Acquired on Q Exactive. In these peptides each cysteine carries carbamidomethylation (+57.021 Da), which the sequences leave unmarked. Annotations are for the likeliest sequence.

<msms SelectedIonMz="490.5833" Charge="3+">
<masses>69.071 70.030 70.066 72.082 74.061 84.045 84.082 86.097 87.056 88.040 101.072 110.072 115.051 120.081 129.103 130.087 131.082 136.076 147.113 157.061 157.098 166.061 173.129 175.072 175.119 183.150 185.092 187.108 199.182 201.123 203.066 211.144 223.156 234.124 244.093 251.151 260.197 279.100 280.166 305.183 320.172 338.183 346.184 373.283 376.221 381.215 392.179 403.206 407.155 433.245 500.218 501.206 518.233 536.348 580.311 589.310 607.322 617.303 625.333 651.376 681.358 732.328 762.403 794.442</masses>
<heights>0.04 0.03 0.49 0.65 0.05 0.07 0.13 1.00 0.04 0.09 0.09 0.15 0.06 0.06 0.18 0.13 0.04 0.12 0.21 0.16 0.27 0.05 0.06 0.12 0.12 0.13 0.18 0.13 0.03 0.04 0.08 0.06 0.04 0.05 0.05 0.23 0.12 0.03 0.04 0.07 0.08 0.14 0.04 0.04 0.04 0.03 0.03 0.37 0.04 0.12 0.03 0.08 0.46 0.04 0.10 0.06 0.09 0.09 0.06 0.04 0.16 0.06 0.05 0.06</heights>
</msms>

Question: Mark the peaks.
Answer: 72.082 = imm(V), 86.097 = imm(L/I), 87.056 = imm(N), 88.040 = imm(D), 110.072 = imm(H), 115.051 = int(GG), 157.061 = int(SS-H2O), 173.129 = int(SI-CO), 175.072 = int(SS), 175.119 = y1, 201.123 = int(SI), 223.156 = a2, 251.151 = b2, 320.172 = b3-H2O, 338.183 = b3, 346.184 = y3, 403.206 = y4, 501.206 = y5-NH3, 518.233 = y5, 607.322 = b6-H2O, 617.303 = y6, 625.333 = b6, 732.328 = y7

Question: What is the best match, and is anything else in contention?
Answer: LHSISSIDVN[Deamidated]GGNR
Estimated confidence: high, 99%

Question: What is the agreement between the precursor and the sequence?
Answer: Referenced to the computed m/z of 490.5829, the error is +0.7 ppm.

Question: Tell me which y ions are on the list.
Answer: y1, y3, y4, y5, y6 and y7.